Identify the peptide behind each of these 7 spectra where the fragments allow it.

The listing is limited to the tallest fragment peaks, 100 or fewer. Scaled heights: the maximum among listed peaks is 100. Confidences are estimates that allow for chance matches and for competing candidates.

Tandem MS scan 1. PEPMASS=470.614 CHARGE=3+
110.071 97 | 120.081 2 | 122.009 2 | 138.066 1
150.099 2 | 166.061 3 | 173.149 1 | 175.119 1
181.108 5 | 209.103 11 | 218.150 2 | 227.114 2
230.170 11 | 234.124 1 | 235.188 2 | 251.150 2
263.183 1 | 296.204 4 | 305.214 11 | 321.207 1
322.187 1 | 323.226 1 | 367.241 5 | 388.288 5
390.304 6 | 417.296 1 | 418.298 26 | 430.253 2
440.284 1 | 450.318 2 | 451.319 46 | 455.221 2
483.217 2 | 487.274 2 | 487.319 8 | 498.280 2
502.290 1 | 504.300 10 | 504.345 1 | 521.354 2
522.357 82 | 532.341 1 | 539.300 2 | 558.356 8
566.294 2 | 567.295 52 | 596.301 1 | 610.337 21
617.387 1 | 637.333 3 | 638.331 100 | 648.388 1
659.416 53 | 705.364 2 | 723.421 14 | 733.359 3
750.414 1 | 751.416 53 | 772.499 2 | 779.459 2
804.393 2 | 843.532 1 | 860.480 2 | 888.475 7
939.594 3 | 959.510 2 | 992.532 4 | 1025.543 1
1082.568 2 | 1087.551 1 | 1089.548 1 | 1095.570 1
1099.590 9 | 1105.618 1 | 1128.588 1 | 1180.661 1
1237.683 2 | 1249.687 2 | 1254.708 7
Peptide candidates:
1. [+304.2071]-LC[+45.9877]AIHAK[+304.2071] 0.90
Peak assignments: 451.319 is y1+ | 522.357 is y2+ | 659.416 is y3+ | 772.499 is y4+ | 843.532 is y5+ | 992.532 is y6+ | 418.298 is b1+ | 567.295 is b2+ | 638.331 is b3+ | 751.416 is b4+ | 888.475 is b5+ | 959.510 is b6+ | 504.345 is y2-H2O+ | 390.304 is a1+ | 539.300 is a2+ | 610.337 is a3+ | 723.421 is a4+ | 860.480 is a5+ | 181.108 is HA-CO internal | 209.103 is HA internal | 251.150 is IH internal | 322.187 is AIH internal | 110.071 is imm(H) | 305.214 is whole tag

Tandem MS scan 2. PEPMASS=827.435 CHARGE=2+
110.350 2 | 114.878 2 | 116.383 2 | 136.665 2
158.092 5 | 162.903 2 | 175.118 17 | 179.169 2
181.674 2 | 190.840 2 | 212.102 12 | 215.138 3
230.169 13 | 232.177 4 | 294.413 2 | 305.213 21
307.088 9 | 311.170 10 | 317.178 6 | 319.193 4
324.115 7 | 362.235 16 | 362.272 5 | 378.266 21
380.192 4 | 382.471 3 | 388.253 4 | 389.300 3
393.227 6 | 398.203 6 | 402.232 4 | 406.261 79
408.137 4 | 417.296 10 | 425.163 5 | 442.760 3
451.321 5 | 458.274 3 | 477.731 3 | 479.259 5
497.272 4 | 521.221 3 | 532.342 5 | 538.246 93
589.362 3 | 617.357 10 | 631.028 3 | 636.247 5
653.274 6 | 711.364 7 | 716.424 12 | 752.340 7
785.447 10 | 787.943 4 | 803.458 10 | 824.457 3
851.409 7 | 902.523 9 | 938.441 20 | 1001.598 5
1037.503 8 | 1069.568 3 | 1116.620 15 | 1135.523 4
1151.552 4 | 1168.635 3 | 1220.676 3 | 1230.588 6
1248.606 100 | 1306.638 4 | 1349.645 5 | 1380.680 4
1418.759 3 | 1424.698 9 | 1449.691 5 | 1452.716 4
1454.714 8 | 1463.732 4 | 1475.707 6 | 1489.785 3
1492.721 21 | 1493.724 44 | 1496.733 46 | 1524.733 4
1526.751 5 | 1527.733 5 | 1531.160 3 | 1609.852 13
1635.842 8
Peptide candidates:
1. [+304.2071]-TPNVSVVDLTC[+45.9877]R 0.90
Peak assignments: 175.118 is y1+ | 324.115 is y2+ | 425.163 is y3+ | 538.246 is y4+ | 653.274 is y5+ | 752.340 is y6+ | 851.409 is y7+ | 938.441 is y8+ | 1037.503 is y9+ | 1151.552 is y10+ | 1248.606 is y11+ | 406.261 is b1+ | 617.357 is b3+ | 716.424 is b4+ | 803.458 is b5+ | 902.523 is b6+ | 1001.598 is b7+ | 1116.620 is b8+ | 158.092 is y1-NH3+ | 307.088 is y2-NH3+ | 408.137 is y3-NH3+ | 521.221 is y4-NH3+ | 636.247 is y5-NH3+ | 1230.588 is y11-H2O+ | 785.447 is b5-H2O+ | 378.266 is a1+ | 589.362 is a3+ | 212.102 is PN internal | 215.138 is LT internal | 311.170 is PNV internal | 398.203 is PNVS internal | 497.272 is PNVSV internal | 305.213 is whole tag

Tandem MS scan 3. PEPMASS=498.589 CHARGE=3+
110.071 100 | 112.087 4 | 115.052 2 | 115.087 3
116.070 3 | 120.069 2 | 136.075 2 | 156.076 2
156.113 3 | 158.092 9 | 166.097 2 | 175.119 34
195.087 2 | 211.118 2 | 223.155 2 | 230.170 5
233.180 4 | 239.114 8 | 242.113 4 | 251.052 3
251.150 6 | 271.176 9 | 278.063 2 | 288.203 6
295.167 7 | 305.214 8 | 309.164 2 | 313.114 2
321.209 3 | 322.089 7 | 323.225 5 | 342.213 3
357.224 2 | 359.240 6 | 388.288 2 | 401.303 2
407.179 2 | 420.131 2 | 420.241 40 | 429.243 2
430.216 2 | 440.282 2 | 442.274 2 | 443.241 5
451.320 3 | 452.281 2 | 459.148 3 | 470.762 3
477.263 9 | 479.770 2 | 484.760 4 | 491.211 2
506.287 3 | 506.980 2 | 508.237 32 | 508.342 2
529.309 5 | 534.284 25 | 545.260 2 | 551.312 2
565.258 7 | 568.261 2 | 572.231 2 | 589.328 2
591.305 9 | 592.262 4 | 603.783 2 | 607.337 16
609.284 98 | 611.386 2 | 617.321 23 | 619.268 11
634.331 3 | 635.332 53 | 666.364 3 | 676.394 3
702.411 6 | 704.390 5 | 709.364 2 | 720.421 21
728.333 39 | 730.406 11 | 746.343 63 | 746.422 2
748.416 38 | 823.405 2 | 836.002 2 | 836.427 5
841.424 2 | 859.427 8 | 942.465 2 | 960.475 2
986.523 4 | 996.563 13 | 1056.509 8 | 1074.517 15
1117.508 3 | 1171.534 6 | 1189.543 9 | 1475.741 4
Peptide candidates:
1. [+304.2071]-N[+0.9840]GGTLHTC[+45.9877]ALR 0.90
Peak assignments: 175.119 is y1+ | 288.203 is y2+ | 359.240 is y3+ | 508.237 is y4+ | 609.284 is y5+ | 746.343 is y6+ | 859.427 is y7+ | 430.216 is y7++ | 960.475 is y8+ | 1074.517 is y10+ | 420.241 is b1+ | 477.263 is b2+ | 534.284 is b3+ | 635.332 is b4+ | 748.416 is b5+ | 443.241 is b6++ | 986.523 is b7+ | 568.261 is b8++ | 603.783 is b9++ | 158.092 is y1-NH3+ | 271.176 is y2-NH3+ | 342.213 is y3-NH3+ | 491.211 is y4-NH3+ | 592.262 is y5-NH3+ | 728.333 is y6-H2O+ | 841.424 is y7-H2O+ | 942.465 is y8-H2O+ | 1056.509 is y10-H2O+ | 617.321 is b4-H2O+ | 730.406 is b5-H2O+ | 484.760 is b7-H2O++ | 1117.508 is b8-H2O+ | 506.287 is a3+ | 607.337 is a4+ | 720.421 is a5+ | 211.118 is HT-CO internal | 223.155 is LH-CO internal | 239.114 is HT internal | 251.052 is TC[+45.9877] internal | 251.150 is LH internal | 322.089 is TC[+45.9877]A internal | 459.148 is HTC[+45.9877]A internal | 110.071 is imm(H) | 112.087 is imm(R-NH3) | 305.214 is whole tag

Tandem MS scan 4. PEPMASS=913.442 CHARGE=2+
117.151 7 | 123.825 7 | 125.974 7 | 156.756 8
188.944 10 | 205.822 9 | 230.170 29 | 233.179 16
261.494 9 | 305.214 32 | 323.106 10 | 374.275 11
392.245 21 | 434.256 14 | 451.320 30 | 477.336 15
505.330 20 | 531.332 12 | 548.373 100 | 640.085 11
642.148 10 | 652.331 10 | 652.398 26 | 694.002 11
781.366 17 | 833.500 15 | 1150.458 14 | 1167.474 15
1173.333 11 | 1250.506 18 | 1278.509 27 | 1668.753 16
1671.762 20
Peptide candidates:
1. [+304.2071]-EW[+31.9898]EYC[+45.9877]GQPK[+304.2071] 0.40
2. something else 0.60
Peak assignments: 451.320 is y1+ | 548.373 is y2+ | 434.256 is b1+ | 652.331 is b2+ | 781.366 is b3+ | 1150.458 is b6+ | 1278.509 is b7+ | 1250.506 is a7+ | 305.214 is whole tag

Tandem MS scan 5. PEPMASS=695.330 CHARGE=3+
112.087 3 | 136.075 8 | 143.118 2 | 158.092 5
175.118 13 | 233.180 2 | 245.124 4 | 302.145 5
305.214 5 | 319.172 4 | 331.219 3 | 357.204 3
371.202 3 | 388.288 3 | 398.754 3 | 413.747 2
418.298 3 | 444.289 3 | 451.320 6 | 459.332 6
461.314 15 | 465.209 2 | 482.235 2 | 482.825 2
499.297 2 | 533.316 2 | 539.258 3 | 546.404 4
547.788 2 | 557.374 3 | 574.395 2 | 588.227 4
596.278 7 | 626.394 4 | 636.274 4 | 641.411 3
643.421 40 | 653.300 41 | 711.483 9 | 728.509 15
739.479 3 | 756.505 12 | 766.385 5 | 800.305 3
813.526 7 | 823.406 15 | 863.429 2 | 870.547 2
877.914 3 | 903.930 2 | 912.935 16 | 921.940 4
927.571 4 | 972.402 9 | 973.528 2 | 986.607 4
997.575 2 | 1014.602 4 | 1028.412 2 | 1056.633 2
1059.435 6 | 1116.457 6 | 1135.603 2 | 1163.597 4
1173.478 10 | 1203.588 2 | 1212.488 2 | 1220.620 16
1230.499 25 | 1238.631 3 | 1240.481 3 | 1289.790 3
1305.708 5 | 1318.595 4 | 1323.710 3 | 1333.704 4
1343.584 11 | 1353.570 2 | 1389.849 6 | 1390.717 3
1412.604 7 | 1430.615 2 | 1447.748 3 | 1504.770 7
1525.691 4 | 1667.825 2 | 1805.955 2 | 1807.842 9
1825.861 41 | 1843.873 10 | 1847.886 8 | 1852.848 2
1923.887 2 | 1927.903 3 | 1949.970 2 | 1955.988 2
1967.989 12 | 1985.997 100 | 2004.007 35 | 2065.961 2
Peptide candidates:
1. [+304.2071]-RIS[+79.9663]IGGGSC[+45.9877]GIGGGYGSR 0.90
Peak assignments: 175.118 is y1+ | 319.172 is y3+ | 482.235 is y4+ | 539.258 is y5+ | 596.278 is y6+ | 653.300 is y7+ | 766.385 is y8+ | 823.406 is y9+ | 972.402 is y10+ | 1059.435 is y11+ | 1116.457 is y12+ | 1173.478 is y13+ | 1230.499 is y14+ | 1343.584 is y15+ | 461.314 is b1+ | 574.395 is b2+ | 371.202 is b3++ | 1318.595 is b10+ | 158.092 is y1-NH3+ | 245.124 is y2-NH3+ | 302.145 is y3-NH3+ | 465.209 is y4-NH3+ | 636.274 is y7-NH3+ | 1212.488 is y14-H2O+ | 1412.604 is y16-H3PO4+ | 1525.691 is y17-H3PO4+ | 557.374 is b2-NH3+ | 643.421 is b3-H3PO4+ | 756.505 is b4-H3PO4+ | 813.526 is b5-H3PO4+ | 870.547 is b6-H3PO4+ | 927.571 is b7-H3PO4+ | 1014.602 is b8-H3PO4+ | 547.788 is b8-H2O++ | 1163.597 is b9-H3PO4+ | 1220.620 is b10-H3PO4+ | 1333.704 is b11-H3PO4+ | 1390.717 is b12-H3PO4+ | 1447.748 is b13-H3PO4+ | 1504.770 is b14-H3PO4+ | 1667.825 is b15-H3PO4+ | 546.404 is a2+ | 112.087 is imm(R-NH3) | 136.075 is imm(Y) | 305.214 is whole tag

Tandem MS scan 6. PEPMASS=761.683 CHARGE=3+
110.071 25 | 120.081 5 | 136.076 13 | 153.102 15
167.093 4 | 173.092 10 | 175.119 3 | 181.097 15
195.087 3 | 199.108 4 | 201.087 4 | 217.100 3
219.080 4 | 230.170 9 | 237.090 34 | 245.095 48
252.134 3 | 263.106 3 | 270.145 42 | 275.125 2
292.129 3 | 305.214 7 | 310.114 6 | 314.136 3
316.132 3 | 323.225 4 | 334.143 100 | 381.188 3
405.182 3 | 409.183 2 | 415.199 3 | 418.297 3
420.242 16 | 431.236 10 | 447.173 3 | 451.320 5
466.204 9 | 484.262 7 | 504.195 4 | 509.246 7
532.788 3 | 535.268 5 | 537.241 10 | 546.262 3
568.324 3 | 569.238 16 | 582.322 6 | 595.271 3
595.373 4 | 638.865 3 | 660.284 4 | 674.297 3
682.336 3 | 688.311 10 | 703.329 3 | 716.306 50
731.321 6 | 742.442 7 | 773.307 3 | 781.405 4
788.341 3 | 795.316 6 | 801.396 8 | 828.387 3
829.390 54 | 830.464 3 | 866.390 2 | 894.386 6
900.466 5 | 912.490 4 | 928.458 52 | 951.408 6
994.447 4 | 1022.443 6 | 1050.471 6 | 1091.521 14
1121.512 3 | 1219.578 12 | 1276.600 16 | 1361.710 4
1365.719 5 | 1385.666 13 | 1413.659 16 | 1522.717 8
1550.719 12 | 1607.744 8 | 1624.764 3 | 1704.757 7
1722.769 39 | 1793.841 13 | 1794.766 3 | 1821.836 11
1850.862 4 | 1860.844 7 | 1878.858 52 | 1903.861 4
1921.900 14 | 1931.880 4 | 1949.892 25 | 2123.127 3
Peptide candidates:
1. [+304.2071]-DC[+45.9877]FIVYQGHHGDVGAPM[+15.9949]A 0.90
Organism: Mus musculus
Peak assignments: 237.090 is y2+ | 334.143 is y3+ | 405.182 is y4+ | 420.242 is b1+ | 569.238 is b2+ | 716.306 is b3+ | 829.390 is b4+ | 928.458 is b5+ | 1091.521 is b6+ | 1219.578 is b7+ | 1276.600 is b8+ | 1413.659 is b9+ | 1550.719 is b10+ | 1607.744 is b11+ | 1722.769 is b12+ | 1821.836 is b13+ | 1878.858 is b14+ | 1949.892 is b15+ | 173.092 is y2-CH4SO+ | 219.080 is y2-H2O+ | 270.145 is y3-CH4SO+ | 316.132 is y3-H2O+ | 1704.757 is b12-H2O+ | 1860.844 is b14-H2O+ | 1931.880 is b15-H2O+ | 688.311 is a3+ | 801.396 is a4+ | 900.466 is a5+ | 1385.666 is a9+ | 1522.717 is a10+ | 1793.841 is a13+ | 1850.862 is a14+ | 1921.900 is a15+ | 167.093 is GH-CO internal | 195.087 is GH internal | 217.100 is PM[+15.9949]-CO internal | 245.095 is PM[+15.9949] internal | 275.125 is HH internal | 292.129 is YQ internal | 310.114 is HGD internal | 409.183 is HGDV internal | 447.173 is HHGD internal | 110.071 is imm(H) | 120.081 is imm(F) | 136.076 is imm(Y) | 305.214 is whole tag

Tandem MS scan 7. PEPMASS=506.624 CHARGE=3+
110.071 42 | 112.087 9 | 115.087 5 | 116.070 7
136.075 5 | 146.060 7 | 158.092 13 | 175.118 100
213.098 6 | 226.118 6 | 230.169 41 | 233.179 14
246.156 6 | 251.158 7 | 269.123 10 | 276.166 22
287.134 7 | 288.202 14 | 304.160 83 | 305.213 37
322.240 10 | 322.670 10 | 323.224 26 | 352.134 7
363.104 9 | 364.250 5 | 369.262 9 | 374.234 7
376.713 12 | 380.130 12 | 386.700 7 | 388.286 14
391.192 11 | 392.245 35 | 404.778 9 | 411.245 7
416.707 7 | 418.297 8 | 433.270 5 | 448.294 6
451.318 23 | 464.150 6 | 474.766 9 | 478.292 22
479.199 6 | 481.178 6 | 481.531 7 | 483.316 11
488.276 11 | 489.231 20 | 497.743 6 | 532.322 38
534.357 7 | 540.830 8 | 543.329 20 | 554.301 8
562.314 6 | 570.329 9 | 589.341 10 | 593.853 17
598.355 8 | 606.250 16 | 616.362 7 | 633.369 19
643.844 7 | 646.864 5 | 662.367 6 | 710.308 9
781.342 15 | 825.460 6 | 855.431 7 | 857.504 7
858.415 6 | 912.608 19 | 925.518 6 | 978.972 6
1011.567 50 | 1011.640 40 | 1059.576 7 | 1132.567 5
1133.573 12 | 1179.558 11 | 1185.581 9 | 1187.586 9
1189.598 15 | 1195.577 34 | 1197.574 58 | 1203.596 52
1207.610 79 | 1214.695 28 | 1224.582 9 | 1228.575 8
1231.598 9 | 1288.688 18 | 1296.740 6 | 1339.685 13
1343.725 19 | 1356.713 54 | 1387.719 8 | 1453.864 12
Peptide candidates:
1. [+304.2071]-K[+304.2071]ASW[+3.9949]EER 0.90
Bond coverage: 6 of 6
Peak assignments: 175.118 is y1+ | 304.160 is y2+ | 710.308 is y5+ | 781.342 is y6+ | 369.262 is b1++ | 404.778 is b2++ | 448.294 is b3++ | 543.329 is b4++ | 1214.695 is b5+ | 158.092 is y1-NH3+ | 287.134 is y2-NH3+ | 606.250 is y4-NH3+ | 112.087 is imm(R-NH3) | 305.213 is whole tag

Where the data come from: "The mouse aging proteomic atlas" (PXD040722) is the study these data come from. The sample comes from Mus musculus. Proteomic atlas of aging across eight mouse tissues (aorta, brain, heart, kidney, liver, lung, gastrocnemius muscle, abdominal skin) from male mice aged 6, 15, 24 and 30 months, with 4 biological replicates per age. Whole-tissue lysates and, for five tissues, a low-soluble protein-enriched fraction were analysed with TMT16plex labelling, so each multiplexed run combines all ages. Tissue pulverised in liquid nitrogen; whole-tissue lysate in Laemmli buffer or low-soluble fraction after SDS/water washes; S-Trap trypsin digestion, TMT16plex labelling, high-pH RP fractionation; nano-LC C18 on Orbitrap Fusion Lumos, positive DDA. Digested with trypsin. Acquisition instrument: Orbitrap Fusion Lumos.